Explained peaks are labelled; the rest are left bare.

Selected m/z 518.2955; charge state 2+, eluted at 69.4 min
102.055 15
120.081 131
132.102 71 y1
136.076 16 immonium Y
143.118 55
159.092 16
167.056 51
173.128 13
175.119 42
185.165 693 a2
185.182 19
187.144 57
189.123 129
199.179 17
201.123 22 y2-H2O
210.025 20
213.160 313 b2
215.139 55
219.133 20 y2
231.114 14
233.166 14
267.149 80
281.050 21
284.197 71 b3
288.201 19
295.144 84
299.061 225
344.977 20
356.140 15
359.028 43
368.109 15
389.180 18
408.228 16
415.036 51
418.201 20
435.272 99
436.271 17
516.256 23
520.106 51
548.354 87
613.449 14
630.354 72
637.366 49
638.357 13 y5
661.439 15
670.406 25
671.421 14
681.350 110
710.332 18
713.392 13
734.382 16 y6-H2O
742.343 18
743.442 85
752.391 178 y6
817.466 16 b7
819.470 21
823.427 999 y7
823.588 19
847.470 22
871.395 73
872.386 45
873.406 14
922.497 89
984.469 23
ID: VLANQYKSI, 0.95
PTMs: none | Chemical formula: C47H78N12O14 | Calculated monoisotopic mass: 1034.5760 Da | Error: +0.4 ppm | Intensity explained: 51% | Cleavages seen: 5 of 8 | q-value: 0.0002 | Taxon: Homo sapiens | Measured neutral mass: 1034.576 Da | Peptide ends: one end was not made by the enzyme | Residues the ladder does not order: V1-L2, Q5-K7

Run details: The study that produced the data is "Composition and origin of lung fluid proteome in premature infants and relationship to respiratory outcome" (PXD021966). This one is from Homo sapiens. Sample conditions: material: tracheal aspirate; clinical group: intubated premature infant with lung injury. Proteolysis was carried out with trypsin. Instrument and fragmentation method: Q Exactive, HCD.